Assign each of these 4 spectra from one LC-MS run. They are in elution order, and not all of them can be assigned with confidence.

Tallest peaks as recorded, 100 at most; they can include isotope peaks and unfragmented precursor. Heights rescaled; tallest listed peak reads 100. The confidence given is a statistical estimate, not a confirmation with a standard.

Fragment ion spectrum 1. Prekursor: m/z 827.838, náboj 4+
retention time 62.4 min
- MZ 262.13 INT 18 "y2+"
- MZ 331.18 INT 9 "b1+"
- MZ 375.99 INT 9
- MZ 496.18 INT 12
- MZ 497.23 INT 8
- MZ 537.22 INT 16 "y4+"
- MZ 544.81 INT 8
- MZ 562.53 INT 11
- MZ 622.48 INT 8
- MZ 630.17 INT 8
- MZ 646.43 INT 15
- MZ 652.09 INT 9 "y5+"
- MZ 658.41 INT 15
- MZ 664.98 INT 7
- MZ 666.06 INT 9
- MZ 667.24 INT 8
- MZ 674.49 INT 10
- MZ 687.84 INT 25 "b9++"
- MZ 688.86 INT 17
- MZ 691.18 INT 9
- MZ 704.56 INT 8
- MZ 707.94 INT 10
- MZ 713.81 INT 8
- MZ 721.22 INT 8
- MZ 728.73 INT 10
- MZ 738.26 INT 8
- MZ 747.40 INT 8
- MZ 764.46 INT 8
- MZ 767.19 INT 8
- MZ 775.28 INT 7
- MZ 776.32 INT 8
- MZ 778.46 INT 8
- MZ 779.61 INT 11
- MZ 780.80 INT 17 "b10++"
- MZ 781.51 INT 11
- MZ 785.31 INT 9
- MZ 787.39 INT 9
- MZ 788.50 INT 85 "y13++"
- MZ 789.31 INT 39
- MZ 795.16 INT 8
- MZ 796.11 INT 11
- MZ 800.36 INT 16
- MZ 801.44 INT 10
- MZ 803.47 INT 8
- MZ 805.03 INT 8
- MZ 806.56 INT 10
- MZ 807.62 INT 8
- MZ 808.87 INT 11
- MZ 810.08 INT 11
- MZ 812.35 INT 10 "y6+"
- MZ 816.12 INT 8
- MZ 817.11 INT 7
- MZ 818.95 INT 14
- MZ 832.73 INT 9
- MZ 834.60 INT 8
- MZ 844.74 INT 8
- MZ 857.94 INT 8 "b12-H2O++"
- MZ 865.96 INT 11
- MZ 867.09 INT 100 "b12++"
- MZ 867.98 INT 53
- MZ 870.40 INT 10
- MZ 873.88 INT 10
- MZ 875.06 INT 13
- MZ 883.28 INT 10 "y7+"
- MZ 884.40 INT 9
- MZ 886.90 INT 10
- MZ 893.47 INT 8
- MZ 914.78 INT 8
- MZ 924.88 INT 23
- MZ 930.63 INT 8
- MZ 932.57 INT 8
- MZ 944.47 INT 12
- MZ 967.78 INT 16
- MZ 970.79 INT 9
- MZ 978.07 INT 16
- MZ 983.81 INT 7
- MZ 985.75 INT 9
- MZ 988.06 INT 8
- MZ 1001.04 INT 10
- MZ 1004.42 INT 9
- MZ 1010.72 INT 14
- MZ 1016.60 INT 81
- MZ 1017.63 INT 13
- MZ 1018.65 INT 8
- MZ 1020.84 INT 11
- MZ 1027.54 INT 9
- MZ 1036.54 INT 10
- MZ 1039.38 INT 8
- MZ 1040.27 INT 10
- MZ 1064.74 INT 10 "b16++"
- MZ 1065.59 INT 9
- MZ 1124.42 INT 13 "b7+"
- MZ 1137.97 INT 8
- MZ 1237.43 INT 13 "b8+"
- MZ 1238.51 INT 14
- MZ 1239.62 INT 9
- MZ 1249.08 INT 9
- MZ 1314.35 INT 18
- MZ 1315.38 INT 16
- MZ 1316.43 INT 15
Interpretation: (+229.16)-TC(+57.02)SEC(+57.02)QELHWGDPGLQC(+57.02)HAC(+57.02)DC(+57.02)DSR at M+1 - moderate / (+229.16)-TC(+57.02)SEC(+57.02)QELHWGDPGLQ(+0.98)C(+57.02)HAC(+57.02)DC(+57.02)DSR - very weak
Observed mass: 3307.323 Da (M+1 peak)

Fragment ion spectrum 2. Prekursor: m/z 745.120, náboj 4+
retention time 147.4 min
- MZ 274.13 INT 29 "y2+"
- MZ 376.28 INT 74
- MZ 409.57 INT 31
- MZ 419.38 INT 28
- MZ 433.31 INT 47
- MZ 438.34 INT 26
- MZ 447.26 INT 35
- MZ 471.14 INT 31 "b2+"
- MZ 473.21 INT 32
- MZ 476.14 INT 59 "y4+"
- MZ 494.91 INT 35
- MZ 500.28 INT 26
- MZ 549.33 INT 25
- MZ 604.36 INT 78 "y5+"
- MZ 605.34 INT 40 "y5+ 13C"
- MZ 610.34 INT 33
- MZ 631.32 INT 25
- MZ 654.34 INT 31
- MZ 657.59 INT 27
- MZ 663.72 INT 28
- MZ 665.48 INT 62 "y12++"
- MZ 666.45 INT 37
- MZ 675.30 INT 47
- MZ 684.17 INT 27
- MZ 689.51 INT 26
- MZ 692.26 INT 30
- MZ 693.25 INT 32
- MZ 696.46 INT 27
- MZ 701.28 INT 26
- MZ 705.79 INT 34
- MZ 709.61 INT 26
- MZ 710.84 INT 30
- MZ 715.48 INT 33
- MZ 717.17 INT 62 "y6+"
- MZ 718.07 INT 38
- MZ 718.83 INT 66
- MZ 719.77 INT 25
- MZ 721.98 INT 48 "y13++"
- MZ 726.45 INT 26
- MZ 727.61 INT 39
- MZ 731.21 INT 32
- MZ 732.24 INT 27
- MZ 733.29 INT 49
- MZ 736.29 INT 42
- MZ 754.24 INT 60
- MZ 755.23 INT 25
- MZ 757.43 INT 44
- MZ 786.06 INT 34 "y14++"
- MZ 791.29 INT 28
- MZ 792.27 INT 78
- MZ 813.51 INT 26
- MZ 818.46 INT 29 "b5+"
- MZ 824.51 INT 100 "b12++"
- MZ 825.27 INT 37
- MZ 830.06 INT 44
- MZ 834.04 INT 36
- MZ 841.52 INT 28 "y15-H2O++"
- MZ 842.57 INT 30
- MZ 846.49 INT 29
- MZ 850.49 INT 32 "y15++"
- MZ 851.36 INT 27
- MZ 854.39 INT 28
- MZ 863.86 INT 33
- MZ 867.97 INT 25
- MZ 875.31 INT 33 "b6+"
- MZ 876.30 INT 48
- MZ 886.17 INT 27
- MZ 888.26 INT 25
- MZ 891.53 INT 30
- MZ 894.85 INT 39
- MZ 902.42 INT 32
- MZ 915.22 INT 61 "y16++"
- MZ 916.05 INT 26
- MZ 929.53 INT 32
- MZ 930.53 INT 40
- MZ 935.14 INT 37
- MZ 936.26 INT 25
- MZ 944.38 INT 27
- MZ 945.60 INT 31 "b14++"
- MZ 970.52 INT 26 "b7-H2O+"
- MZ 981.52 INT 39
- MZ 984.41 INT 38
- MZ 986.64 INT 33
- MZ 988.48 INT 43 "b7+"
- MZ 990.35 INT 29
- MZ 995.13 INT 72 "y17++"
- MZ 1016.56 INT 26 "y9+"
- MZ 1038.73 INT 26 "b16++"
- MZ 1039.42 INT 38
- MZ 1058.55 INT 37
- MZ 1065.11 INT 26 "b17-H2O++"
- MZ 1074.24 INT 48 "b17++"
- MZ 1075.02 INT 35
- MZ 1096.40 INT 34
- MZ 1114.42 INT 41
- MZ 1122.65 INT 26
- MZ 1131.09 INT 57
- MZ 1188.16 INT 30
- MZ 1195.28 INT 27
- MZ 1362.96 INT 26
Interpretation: (+229.16)-LQM(+15.99)EAGLC(+57.02)EEQLNQADALLQSDVR at M+1 - strong
Observed mass: 2976.451 Da (M+1 peak)

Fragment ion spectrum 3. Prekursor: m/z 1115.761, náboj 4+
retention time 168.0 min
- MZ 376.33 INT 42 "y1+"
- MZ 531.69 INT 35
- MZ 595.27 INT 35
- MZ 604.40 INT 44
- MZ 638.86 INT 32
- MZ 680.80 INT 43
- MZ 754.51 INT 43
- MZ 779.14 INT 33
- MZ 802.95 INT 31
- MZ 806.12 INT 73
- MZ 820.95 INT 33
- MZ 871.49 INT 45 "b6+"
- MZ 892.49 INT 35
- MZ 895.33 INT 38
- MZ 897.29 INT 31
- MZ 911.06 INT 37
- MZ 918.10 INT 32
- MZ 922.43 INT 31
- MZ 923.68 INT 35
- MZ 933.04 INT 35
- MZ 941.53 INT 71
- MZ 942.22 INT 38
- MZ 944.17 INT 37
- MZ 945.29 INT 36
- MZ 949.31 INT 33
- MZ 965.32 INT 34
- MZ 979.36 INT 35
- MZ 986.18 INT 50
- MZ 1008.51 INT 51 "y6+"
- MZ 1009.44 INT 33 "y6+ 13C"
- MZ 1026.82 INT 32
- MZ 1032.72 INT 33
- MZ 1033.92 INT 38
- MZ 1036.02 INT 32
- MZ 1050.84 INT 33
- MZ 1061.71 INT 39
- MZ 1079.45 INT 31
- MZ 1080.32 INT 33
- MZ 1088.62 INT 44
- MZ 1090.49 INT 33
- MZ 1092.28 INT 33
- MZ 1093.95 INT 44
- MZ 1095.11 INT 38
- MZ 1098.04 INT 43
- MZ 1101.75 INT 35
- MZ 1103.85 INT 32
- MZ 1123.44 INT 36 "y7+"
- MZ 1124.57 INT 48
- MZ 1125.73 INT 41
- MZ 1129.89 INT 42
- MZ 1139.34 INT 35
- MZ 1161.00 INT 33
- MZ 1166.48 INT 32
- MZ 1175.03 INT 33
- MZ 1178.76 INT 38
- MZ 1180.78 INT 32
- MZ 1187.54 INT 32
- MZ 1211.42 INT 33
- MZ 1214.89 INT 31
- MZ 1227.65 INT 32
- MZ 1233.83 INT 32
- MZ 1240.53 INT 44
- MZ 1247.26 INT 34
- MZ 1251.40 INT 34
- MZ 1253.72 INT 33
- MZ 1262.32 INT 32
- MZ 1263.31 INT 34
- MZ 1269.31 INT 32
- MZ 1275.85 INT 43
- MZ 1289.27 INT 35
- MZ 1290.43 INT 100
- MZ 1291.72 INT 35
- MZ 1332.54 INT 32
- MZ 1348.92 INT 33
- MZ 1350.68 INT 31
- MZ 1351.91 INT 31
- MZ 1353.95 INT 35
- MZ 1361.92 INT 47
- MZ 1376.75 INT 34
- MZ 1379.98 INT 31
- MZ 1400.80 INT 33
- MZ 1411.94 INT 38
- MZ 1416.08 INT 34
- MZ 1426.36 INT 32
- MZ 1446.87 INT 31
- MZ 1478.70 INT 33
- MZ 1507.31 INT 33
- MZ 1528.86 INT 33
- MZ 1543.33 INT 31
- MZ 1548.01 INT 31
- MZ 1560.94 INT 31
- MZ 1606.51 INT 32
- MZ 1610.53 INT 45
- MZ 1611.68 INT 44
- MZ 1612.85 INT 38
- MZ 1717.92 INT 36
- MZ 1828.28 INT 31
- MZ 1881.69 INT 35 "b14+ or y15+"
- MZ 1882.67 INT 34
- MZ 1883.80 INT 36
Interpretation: (+229.16)-EATPENDPNYFMNEPTFYTSDGVPFTAADPDYQEK(+229.16) at M+1 - very weak / (+229.16)-EATPENDPNYFMNEPTFYTSDGVPFTAADPDYQ(+0.98)EK(+229.16) - very weak / (+229.16)-EATPENDPNYFMN(+0.98)EPTFYTSDGVPFTAADPDYQEK(+229.16) - very weak
Observed mass: 4459.015 Da (M+1 peak)

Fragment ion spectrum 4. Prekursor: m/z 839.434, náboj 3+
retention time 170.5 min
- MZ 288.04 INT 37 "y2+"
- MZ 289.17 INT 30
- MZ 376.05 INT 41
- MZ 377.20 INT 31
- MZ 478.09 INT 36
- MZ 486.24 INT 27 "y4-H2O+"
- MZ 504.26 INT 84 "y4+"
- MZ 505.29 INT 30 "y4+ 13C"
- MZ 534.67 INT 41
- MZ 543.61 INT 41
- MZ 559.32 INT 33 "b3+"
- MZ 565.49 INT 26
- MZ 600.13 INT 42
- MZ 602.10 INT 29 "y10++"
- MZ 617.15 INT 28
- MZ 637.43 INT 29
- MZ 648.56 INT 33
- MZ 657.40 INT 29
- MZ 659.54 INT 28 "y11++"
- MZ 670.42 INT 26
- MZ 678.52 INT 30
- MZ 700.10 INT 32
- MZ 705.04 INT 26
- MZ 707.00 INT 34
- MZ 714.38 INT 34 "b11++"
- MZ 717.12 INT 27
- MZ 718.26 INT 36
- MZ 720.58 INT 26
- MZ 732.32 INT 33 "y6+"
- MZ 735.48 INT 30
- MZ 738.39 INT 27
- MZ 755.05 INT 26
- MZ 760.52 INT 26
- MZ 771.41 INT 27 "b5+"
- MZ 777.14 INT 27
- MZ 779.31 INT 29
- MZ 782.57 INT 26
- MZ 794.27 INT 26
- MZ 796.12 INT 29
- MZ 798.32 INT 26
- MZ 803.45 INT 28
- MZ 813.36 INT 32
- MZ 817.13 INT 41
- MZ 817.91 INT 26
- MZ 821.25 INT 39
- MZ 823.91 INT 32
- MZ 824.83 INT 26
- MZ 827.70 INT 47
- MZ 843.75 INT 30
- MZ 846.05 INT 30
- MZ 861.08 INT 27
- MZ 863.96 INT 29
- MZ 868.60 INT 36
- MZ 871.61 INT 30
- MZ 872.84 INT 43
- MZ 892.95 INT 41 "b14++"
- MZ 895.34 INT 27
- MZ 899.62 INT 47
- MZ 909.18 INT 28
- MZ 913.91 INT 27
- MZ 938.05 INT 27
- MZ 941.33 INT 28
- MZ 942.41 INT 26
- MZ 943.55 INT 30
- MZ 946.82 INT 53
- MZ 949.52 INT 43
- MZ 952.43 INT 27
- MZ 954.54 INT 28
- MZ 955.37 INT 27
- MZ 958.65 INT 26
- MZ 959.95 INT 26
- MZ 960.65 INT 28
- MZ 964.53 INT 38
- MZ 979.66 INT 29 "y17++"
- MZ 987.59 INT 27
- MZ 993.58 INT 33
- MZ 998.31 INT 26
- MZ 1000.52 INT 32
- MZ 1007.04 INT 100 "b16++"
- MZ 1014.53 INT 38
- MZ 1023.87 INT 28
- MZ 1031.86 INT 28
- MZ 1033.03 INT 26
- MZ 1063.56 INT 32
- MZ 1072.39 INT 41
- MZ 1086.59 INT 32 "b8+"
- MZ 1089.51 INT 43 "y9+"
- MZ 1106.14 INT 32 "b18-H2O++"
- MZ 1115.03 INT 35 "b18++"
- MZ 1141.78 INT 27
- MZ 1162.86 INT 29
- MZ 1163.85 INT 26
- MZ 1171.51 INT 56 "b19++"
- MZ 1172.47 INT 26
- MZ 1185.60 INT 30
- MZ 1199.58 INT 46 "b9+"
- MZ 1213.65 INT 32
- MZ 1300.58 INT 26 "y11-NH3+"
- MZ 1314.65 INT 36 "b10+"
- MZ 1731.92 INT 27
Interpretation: (+229.16)-EISPDTTLLDLQ(+0.98)NNDISELR - strong
Observed mass: 2515.280 Da

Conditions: Sample from Homo sapiens. Peptides were produced with trypsin as the protease. MS instrument: Orbitrap Fusion | fragmentation: CID. The fragment scans are low resolution (about ±0.5 m/z).